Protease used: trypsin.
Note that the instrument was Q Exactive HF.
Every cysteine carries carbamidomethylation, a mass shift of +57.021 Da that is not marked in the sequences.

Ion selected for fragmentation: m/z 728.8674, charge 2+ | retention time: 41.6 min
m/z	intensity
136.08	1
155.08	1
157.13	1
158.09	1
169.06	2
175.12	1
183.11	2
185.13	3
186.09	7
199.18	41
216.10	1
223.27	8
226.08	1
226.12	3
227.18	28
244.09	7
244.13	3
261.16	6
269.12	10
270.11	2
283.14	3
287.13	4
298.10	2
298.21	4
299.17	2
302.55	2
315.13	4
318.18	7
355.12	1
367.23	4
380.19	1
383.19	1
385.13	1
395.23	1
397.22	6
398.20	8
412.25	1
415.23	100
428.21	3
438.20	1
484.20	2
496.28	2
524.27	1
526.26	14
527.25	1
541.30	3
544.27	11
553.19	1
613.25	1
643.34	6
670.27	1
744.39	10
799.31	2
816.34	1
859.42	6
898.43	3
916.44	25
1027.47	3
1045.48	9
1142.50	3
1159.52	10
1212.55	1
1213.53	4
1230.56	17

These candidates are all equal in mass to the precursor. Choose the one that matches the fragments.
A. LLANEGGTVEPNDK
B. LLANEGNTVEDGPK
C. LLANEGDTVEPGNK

C, that is, LLANEGDTVEPGNK.

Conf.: secure, 99%
Explained peaks:
- 155.08: int. PG
- 157.13: int. LA-CO
- 158.09: int. AN-CO
- 185.13: int. LA
- 186.09: int. AN
- 199.18: a_2
- 216.10: int. NE-CO
- 226.08: int. NE-H2O
- 227.18: b_2
- 244.09: int. NE
- 244.13: y_2-NH3
- 261.16: y_2
- 269.12: int. PGN
- 298.21: b_3
- 299.17: int. LAN
- 315.13: int. ANE
- 318.18: y_3
- 383.19: int. VEPG
- 395.23: b_4-NH3
- 397.22: y_4-H2O
- 398.20: y_4-NH3
- 412.25: b_4
- 415.23: y_4
- 428.21: int. LANE
- 524.27: b_5-NH3
- 526.26: y_5-H2O
- 527.25: y_5-NH3
- 541.30: b_5
- 544.27: y_5
- 643.34: y_6
- 744.39: y_7
- 859.42: y_8
- 898.43: y_9-H2O
- 916.44: y_9
- 1027.47: y_10-H2O
- 1045.48: y_10
- 1142.50: y_11-NH3
- 1159.52: y_11
- 1212.55: y_12-H2O
- 1213.53: y_12-NH3
- 1230.56: y_12